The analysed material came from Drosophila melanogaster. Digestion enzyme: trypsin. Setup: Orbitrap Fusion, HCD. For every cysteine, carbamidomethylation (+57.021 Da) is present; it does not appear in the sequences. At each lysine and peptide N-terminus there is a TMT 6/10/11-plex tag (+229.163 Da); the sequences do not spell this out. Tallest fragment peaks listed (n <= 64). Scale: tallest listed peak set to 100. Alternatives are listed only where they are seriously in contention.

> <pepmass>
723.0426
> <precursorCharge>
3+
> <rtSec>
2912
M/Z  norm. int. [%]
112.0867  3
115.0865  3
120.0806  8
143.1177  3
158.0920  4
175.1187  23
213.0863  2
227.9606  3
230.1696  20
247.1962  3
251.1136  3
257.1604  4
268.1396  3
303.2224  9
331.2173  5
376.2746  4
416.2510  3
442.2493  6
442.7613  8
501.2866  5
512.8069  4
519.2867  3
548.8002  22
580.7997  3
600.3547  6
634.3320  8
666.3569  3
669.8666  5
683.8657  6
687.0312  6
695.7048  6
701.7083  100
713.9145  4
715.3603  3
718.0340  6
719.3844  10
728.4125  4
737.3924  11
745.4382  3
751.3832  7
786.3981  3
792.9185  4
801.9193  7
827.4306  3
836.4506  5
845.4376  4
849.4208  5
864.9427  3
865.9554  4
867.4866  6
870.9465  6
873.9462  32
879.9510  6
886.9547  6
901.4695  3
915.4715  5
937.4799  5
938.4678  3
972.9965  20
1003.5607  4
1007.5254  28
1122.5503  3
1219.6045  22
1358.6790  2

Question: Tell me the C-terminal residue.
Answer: Arginine, symbol R.

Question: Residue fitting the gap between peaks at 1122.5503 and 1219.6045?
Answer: The residue mass of proline (P) is 97.0528, which matches the gap of 97.0542.

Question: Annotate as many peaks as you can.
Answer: 175.1187 y1 +R, 519.2867 y5, 666.3569 y6 +F, 737.3924 y7 +A, 1007.5254 y10 +GNV, 1122.5503 y11 +D, 1219.6045 y12 +P, 801.9193 y15++ +VQR, 845.4376 y16++ +S, 331.2173 b1 +T, 580.7997 b8++, 751.3832 b12++, 158.0920 y1-NH3, 257.1604 y2-NH3, 719.3844 y7-H2O, 1358.6790 y13-NH3, 792.9185 y15-H2O++, 501.2866 b3-CH4SO, 600.3547 b4-CH4SO, 728.4125 b5-CH4SO, 938.4678 b16-H2O++, 303.2224 a1, 701.7083 prec-CH4SO+++, 112.0867 Imm-R-NH3, 120.0806 Imm-F, 230.1696 whole tag

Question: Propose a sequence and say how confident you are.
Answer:
- TM(+15.99)SVQRPDGNVAFSSAVR, probability 0.99

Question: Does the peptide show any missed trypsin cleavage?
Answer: None.

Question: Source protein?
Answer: Uninflatable, isoform C (uif, E1JHA6), residues 895 to 912.

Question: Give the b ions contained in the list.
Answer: b1, b8 and b12.

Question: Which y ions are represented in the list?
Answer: y1, y5, y6, y7, y10, y11, y12, y15 and y16.